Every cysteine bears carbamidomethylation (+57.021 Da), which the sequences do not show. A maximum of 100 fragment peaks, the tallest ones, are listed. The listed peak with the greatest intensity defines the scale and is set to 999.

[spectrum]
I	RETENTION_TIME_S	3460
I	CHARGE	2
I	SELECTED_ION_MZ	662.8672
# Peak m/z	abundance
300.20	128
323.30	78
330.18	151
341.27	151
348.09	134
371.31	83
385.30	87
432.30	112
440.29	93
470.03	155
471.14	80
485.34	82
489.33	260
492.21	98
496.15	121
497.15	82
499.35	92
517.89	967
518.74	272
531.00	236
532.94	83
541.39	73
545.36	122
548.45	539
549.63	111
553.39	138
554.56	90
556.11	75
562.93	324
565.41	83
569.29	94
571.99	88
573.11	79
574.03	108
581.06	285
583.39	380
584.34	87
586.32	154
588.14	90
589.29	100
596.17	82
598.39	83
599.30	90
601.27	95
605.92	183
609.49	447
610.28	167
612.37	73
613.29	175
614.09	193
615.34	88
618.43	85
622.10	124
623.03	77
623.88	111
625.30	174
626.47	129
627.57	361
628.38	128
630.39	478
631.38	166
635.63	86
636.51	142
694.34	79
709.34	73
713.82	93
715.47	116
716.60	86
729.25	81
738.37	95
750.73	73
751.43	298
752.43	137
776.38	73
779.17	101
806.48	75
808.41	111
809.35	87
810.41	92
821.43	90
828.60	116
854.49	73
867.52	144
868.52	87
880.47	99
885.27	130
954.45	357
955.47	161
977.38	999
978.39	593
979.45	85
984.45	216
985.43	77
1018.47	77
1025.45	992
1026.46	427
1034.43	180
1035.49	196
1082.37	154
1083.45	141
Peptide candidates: {"YK[+8.0142]ASENAIVWK[+8.0142]": 0.85}
Mods: a heavy SILAC label on K2 and a heavy SILAC label on K11
Bonds covered: 7 of 10
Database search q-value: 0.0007
From protein: AP-2 complex subunit mu (AP2M1, Q96CW1)
Position in protein: 344-354
Precursor neutral mass: 1323.720 Da
Order taken from the database: Y1-K2, N6-A7, W10-K11
Fragment annotation:
341.27 → y2
440.29 → y3
553.39 → y4
738.37 → y6
867.52 → y7
954.45 → y8
1025.45 → y9
300.20 → b2
371.31 → b3
885.27 → b8
984.45 → b9
323.30 → y2-H2O
569.29 → b5-H2O
868.52 → y7 isotope
955.47 → y8 isotope
985.43 → b9 isotope
1026.46 → y9 isotope

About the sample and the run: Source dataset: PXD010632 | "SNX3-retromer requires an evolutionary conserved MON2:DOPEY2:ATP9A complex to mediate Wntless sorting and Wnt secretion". Sampled organism(s): Homo sapiens. Recorded for this sample: strain: RPE-1; material: cell lysate; extract: GFP nanotrap immunoprecipitation; silac channels: GFP (light), GFP-SNX3 (medium), GFP-SNX12 (heavy). The proteins were cleaved with trypsin. Mass spectrometer LTQ Orbitrap Velos, fragmentation CID. Fragments were measured at unit resolution, so match them within 0.5 m/z.